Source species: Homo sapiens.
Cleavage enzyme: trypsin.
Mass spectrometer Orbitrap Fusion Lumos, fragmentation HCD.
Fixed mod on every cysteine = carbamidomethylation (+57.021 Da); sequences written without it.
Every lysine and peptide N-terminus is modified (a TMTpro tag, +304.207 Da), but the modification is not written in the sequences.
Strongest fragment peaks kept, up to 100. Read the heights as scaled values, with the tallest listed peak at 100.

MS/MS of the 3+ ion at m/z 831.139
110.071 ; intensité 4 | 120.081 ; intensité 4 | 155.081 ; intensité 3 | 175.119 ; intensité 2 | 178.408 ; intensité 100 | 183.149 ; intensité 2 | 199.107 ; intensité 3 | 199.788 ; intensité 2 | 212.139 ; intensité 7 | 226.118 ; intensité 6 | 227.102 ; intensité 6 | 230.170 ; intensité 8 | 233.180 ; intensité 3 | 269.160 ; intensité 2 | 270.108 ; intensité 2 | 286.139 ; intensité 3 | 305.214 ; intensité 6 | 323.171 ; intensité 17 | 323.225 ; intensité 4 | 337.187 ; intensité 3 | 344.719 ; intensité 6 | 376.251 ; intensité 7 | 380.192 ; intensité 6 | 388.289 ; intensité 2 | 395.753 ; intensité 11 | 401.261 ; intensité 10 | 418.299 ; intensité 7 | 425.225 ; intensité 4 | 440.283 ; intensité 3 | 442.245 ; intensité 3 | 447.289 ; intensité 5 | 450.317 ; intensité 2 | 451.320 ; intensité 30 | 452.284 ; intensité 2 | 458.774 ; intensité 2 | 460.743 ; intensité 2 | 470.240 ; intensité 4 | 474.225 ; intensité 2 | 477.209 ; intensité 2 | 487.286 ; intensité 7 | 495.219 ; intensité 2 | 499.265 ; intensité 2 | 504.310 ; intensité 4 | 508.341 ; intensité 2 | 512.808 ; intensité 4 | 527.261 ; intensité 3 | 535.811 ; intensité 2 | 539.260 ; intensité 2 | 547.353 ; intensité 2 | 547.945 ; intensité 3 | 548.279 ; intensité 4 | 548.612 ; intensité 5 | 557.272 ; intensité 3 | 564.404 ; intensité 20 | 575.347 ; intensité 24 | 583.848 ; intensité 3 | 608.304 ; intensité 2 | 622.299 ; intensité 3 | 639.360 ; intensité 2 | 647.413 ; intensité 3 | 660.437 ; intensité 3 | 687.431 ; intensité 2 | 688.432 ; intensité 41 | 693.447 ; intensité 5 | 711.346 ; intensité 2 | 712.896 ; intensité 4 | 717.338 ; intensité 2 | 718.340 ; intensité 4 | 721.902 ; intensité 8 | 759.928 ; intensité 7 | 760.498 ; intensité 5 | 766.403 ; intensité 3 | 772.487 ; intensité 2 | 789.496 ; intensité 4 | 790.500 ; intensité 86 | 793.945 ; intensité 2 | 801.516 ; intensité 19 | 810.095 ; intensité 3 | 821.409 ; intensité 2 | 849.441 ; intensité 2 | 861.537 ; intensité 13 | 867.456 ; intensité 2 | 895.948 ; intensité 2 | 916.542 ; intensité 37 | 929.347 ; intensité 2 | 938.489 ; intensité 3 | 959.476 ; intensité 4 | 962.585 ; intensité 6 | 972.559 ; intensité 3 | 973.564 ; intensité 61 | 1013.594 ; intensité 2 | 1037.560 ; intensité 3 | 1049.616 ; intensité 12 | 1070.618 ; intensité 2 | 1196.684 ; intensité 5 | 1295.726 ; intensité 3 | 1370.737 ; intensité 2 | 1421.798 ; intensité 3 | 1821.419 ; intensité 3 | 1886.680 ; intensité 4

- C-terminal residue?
  Lysine (K).

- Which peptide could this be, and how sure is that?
  AAGALLN(deam)GPPQFSTAPEIK [0.99]

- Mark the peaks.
  120.081 = immonium F; 155.081 = internal GP; 199.107 = internal PE-CO; 226.118 = internal PQ; 227.102 = internal PE; 270.108 = internal N(deam)GP; 286.139 = internal LN(deam)G; 305.214 = whole tag; 323.171 = internal PPQ; 376.251 = b1; 380.192 = internal GPPQ; 395.753 = y4 2+; 447.289 = b2; 451.320 = y1; 470.240 = internal PPQF; 504.310 = b3; 547.353 = a4; 557.272 = internal PPQFS; 564.404 = y2; 575.347 = b4; 660.437 = a5; 688.432 = b5; 693.447 = y3; 759.928 = y11 2+; 772.487 = y4-H2O; 790.500 = y4; 801.516 = b6; 861.537 = y5; 916.542 = b7; 962.585 = y6; 973.564 = b8; 1049.616 = y7; 1070.618 = b9; 1196.684 = y8; 1295.726 = b11; 1421.798 = y10

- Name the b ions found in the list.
  b1, b2, b3, b4, b5, b6, b7, b8, b9 and b11.

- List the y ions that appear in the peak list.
  y1, y2, y3, y4, y5, y6, y7, y8, y10 and y11.